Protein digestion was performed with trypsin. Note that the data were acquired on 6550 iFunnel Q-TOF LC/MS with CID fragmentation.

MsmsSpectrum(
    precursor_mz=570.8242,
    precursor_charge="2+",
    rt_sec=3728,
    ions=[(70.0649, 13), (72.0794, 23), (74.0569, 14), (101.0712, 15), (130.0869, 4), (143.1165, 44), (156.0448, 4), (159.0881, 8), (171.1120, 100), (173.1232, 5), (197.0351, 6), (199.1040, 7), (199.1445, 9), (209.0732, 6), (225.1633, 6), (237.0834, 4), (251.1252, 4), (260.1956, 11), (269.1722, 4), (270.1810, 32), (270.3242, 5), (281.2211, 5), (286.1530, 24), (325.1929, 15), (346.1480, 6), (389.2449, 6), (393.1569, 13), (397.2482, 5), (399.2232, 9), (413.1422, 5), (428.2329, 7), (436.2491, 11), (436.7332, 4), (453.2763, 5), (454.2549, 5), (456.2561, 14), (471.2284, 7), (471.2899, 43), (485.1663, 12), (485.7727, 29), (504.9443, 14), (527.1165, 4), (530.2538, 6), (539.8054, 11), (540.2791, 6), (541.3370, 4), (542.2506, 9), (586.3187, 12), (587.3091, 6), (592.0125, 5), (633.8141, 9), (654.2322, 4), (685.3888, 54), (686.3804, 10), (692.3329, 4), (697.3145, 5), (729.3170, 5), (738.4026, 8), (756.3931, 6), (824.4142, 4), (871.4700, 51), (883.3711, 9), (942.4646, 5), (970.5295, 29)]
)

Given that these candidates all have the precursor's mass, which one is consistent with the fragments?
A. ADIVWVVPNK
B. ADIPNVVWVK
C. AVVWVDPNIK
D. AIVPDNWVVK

Answer: C, AVVWVDPNIK.

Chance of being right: 0.99
Marked peaks: P immonium at 70.0649; V immonium at 72.0794; y1-17 at 130.0869; a2 at 143.1165; b2 at 171.1120; int. VV at 199.1445; y2 at 260.1956; b3 at 270.1810; int. VW at 286.1530; b4 at 456.2561; y4 at 471.2899; y8^2 at 485.7727; y5 at 586.3187; y6 at 685.3888; y7 at 871.4700; y8 at 970.5295